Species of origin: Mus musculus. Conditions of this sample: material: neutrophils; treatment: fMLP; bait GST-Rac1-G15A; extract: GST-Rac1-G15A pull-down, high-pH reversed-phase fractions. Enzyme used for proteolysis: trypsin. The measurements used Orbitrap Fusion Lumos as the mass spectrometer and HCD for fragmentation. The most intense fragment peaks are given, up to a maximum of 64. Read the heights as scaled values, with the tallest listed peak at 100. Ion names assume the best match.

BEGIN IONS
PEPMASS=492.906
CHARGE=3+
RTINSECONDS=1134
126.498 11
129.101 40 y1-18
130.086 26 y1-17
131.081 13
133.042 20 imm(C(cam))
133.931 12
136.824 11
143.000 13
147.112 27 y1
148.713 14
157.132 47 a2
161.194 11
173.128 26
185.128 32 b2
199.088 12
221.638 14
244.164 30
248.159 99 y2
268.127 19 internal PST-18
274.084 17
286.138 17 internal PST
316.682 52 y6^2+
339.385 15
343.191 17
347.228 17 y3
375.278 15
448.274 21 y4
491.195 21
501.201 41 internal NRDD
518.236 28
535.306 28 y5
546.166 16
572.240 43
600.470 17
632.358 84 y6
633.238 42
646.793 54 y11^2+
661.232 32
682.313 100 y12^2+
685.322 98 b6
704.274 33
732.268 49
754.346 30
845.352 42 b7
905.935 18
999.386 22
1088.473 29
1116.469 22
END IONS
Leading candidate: LANRDDC[Carbamidomethyl]PSTVTK
Est. probability: 99%
Other candidates: none found
Mods: carbamidomethylation on C7
Share of listed intensity explained: 58%
Bonds covered: 9 of 12
Protein: Resistin-like gamma (Retnlg, Q8K426)
Residues: 45-57
Taxon: Mus musculus